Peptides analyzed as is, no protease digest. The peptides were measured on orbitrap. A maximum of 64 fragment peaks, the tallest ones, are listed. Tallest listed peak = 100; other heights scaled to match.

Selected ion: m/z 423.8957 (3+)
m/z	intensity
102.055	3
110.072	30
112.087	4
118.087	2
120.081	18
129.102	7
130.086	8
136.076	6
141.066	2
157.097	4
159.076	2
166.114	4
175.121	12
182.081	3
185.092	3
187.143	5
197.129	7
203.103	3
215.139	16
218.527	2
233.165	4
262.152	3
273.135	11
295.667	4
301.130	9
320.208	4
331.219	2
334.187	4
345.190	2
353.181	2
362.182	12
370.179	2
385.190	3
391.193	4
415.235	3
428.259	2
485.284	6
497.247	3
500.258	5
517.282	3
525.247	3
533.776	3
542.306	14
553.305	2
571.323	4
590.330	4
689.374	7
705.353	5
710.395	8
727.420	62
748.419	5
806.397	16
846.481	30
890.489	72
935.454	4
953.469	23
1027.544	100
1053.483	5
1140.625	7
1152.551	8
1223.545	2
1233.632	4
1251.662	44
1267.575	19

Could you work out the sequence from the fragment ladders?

A precursor at m/z 423.8957 with charge 3+ means a neutral mass of 1268.665 Da.

Starting from water plus a proton (19.018), the y series reads from the C-terminus:
y1 175.121: +156.103 = R
y2 331.219: +156.098 = R
y? 517.282: +186.063 = a gap that could be W, or A + D, or E + G
y? 727.420: +210.138 = a gap that could be L/I + P
y? 890.489: +163.069 = Y
y? 1027.544: +137.055 = H
y? 1140.625: +113.081 = L/I
Going from the last y ion to the whole peptide (MH+): 129.05 = E

Reading, N- to C-terminus: ELHY{210.138}{186.063}RR (unresolved stretches are given as masses). Any L could be I.

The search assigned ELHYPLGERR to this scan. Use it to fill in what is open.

210.138 Da is PL, whose residues add up to 210.137.
186.063 Da is GE, whose residues add up to 186.064.
Whole peptide: calculated 1268.663 Da, measured 1268.665.

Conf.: 99%
Fragment ions:
a1	102.055
H immonium	110.072
R-NH3 immonium	112.087
Y immonium	136.076
y2²⁺	166.114
y1	175.121
a2	215.139
int(HY-CO)	273.135
int(HY)	301.130
y2	331.219
b3-H2O	362.182
y4-NH3	500.258
y4	517.282
b4-H2O	525.247
int(PLGER)	553.305
y6-NH3	710.395
y6	727.420
y7	890.489
y8	1027.544
y9	1140.625